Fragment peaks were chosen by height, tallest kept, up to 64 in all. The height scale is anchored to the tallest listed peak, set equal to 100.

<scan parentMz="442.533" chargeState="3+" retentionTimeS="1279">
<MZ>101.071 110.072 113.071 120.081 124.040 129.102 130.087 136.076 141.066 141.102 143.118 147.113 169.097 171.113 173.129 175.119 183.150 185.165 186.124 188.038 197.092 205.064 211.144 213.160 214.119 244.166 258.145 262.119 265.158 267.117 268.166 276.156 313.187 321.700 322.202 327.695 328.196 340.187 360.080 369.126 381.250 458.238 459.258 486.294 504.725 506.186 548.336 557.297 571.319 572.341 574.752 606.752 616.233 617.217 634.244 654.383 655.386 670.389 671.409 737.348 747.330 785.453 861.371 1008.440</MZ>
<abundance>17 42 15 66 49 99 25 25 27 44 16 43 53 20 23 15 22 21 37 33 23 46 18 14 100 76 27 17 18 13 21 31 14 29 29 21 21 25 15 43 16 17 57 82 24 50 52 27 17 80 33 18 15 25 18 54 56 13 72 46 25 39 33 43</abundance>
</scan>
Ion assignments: 147.113: y1 +K | 369.126: y2 +C[Cysteinyl] | 506.186: y3 +H | 634.244: y4 +Q | 747.330: y5 +I | 861.371: y6 +N | 1008.440: y7 +F | 504.725: y7++ | 606.752: y9++ +GM[Oxidation] | 171.113: b2 +LG | 129.102: y1-H2O | 130.087: y1-NH3 | 616.233: y4-H2O | 617.217: y4-NH3 | 574.752: y9-CH4SO++ | 143.118: a2 | 101.071: imm(Q) | 110.072: imm(H) | 120.081: imm(F)
Match: LGM[Oxidation]FNIQHC[Cysteinyl]K, highly likely
Modifications: oxidation on M3 and cysteinylation on C9 | Calculated mass: 1324.5726 Da | Share of listed intensity explained: 30% | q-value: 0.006 | Protein's organism: Homo sapiens

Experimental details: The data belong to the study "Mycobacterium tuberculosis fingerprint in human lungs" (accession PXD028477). Organisms in this study: Homo sapiens and Mycobacterium tuberculosis H37Rv. Experimental condition: material: exhaled breath condensate; extract: total protein, trypsin digest. The protease here was trypsin. The mass spectrometer used for acquisition was Q Exactive HF-X.